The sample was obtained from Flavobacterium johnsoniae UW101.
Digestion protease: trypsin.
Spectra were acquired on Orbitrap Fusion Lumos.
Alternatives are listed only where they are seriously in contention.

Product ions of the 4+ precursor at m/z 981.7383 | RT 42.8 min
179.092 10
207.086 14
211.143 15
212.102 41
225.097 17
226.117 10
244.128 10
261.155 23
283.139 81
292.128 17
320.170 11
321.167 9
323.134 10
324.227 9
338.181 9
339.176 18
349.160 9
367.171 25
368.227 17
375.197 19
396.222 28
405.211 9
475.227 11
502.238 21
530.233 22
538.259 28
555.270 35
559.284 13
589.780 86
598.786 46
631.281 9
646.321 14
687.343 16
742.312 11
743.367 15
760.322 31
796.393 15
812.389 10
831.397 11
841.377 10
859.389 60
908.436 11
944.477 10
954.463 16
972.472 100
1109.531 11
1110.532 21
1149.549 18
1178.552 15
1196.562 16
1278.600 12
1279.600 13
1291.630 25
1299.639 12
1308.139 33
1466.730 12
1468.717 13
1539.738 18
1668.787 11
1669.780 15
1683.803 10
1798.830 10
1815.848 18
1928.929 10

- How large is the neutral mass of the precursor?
  3922.924 Da, calculated as (m/z − 1.00728) × 4.

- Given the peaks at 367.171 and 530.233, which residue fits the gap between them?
  The two peaks differ by 163.062; this matches tyrosine (Y), residue mass 163.063.

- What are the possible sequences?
  GATHYTEVLHSIPNALYQIFEAYRPINSAEYNNK
Confidence: 90%
Alternatives: -

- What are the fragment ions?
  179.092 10 ?
207.086 14 int(HS-H2O)
211.143 15 int(IP)
212.102 41 b3-H2O
225.097 17 int(HS)
226.117 10 ?
244.128 10 y2-NH3
261.155 23 y2
283.139 81 int(PNA)
292.128 17 int(YQ)
320.170 11 int(YR)
321.167 9 ?
323.134 10 ?
324.227 9 ?
338.181 9 int(LHS)
339.176 18 a4
349.160 9 b4-H2O
367.171 25 b4
368.227 17 ?
375.197 19 y3
396.222 28 int(IPNA)
405.211 9 int(LYQ)
475.227 11 ?
502.238 21 a5
530.233 22 b5
538.259 28 y4
555.270 35 b10 2+
559.284 13 int(PNALY)
589.780 86 b11-H2O 2+
598.786 46 b11 2+
631.281 9 b6
646.321 14 b12-H2O 2+
687.343 16 int(PNALYQ)
742.312 11 b7-H2O
743.367 15 ?
760.322 31 b7
796.393 15 b15 2+
812.389 10 ?
831.397 11 a8
841.377 10 b8-H2O
859.389 60 b8
908.436 11 y15 2+
944.477 10 a9
954.463 16 b9-H2O
972.472 100 b9
1109.531 11 b10
1110.532 21 y18 2+
1149.549 18 y10
1178.552 15 b11-H2O
1196.562 16 b11
1278.600 12 ?
1279.600 13 ?
1291.630 25 b12-H2O
1299.639 12 y22-NH3 2+
1308.139 33 y22 2+
1466.730 12 ?
1468.717 13 y12
1539.738 18 y13
1668.787 11 y14
1669.780 15 y14 M+1
1683.803 10 ?
1798.830 10 y15-NH3
1815.848 18 y15
1928.929 10 y16

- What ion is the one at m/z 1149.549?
  The ion at m/z 1149.549 is y10, corresponding to the last 10 residues (PINSAEYNNK), charge 1+.

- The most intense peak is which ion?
  m/z 972.472 is labelled b9, which refers to the first 9 residues (GATHYTEVL), charge 1+.